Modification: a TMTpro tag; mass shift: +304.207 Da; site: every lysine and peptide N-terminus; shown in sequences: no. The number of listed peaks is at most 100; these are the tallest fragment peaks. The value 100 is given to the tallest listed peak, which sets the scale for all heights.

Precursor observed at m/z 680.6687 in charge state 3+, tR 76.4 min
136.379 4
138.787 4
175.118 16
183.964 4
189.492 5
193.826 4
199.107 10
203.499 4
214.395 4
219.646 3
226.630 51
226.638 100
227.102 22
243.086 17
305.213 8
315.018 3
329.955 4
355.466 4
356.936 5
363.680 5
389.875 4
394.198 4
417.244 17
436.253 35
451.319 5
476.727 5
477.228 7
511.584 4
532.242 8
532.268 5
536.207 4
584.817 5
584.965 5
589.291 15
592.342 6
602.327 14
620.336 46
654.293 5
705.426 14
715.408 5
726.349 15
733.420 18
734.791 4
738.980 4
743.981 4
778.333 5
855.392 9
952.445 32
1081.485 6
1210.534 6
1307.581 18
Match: MPSIPEEPEHGDLER
Probability: 0.99
Formula: C81[13C]7H139N21[15N]2O30S; Calculated monoisotopic mass: 2038.9954 Da; Explained intensity: 57%; Cleavages seen: 12 of 14; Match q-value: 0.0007; Protein: Striated muscle-specific serine/threonine-protein kinase (Speg, Q62407); Position in protein: 1175-1189
Fragment assignments: {"175.118": "y1", "199.107": "internal PE-CO", "227.102": "internal PE", "305.213": "cleaved tag", "363.680": "y6^2+", "417.244": "y3", "436.253": "b1", "476.727": "y8^2+", "532.242": "y9-H2O^2+", "532.268": "y4", "536.207": "internal PEHGD", "589.291": "y5", "592.342": "a3", "602.327": "b3-H2O", "620.336": "b3", "654.293": "y11^2+", "705.426": "a4", "715.408": "b4-H2O", "726.349": "y6", "733.420": "b4", "855.392": "y7", "952.445": "y8", "1081.485": "y9", "1210.534": "y10", "1307.581": "y11"}

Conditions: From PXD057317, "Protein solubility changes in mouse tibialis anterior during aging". The material is from Mus musculus. The sample: material: tibialis anterior muscle; fraction: 42. Digestion: trypsin. Acquisition details: instrument Orbitrap Exploris 480, fragmentation HCD.